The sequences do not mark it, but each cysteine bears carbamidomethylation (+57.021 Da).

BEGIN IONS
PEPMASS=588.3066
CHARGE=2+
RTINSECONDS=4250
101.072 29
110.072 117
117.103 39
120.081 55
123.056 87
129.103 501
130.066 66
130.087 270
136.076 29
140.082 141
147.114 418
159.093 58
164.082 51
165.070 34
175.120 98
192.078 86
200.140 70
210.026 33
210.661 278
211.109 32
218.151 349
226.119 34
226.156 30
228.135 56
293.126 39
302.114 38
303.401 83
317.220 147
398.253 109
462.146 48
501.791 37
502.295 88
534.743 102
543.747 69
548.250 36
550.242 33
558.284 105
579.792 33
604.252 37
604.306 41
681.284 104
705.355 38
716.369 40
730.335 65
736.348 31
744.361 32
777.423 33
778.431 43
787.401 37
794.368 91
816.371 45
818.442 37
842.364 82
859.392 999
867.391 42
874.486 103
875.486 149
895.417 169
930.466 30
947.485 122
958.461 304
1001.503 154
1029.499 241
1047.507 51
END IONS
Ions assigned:
101.072	Q immonium
129.103	y1-H2O
130.087	y1-NH3
147.114	y1
159.093	W immonium
200.140	y2-H2O
218.151	y2
302.114	WD internal
317.220	y3
398.253	b3
462.146	CWD internal
558.284	b4
579.792	precursor-NH3^2+
716.369	a5
744.361	b5
842.364	b6-NH3
859.392	b6
930.466	a7
958.461	b7
1001.503	a8
1029.499	b8
Putative peptide: RLQCWDVAK [0.99]
Elemental formula: C51H82N16O14S
Calculated mass: 1174.5917 Da
Bonds covered: 6 of 8
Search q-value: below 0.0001
Protein match: Glyoxylate reductase/hydroxypyruvate reductase (CCG31673, Q9VII9)
Precursor neutral mass: 1174.599 Da
Residues whose order the peaks leave open: R1-Q3

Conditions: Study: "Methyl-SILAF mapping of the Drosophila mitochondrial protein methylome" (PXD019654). The sample comes from Drosophila melanogaster. Proteolysis: trypsin. Fragmentation mode: HCD.